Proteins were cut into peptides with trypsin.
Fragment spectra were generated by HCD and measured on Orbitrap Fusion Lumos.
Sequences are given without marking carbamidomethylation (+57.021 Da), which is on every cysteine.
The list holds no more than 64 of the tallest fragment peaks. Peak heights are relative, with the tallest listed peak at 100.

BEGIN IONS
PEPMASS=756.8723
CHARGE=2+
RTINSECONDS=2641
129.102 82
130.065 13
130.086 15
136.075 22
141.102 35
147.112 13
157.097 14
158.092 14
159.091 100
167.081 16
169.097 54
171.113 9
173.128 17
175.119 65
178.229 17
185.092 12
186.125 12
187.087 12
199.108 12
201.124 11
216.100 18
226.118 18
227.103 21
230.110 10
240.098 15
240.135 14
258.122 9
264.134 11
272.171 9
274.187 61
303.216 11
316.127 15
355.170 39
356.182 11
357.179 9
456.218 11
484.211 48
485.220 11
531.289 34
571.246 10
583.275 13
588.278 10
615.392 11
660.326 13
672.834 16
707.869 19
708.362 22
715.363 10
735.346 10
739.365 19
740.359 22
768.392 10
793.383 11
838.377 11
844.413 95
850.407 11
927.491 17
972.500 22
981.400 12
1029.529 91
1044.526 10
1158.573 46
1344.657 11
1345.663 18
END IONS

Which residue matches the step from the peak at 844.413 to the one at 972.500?
The difference is 128.087, which corresponds to lysine (K), residue mass 128.095.

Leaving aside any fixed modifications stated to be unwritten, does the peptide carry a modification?
None to report.

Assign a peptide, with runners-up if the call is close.
PAWEGKSPEQEVR (confidence 0.99)

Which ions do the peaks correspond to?
a2 141.10
int. SP-CO 157.10
y1-NH3 158.09
immonium W 159.09
int. SP-H2O 167.08
b2 169.10
y1 175.12
int. SP 185.09
int. GK 186.13
int. PE-CO 199.11
int. PE 227.10
int. AW 258.12
y2 274.19
int. WE 316.13
b3 355.17
int. QEV 357.18
b4 484.21
y4 531.29
int. PEQEV 583.28
y5 660.33
y11++ 672.83
y12++ 708.36
y6-H2O 739.37
y6-NH3 740.36
y7 844.41
y8 972.50
y9 1029.53
y10 1158.57
y11 1344.66
y11 iso1 1345.66

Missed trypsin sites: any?
1, namely after K6.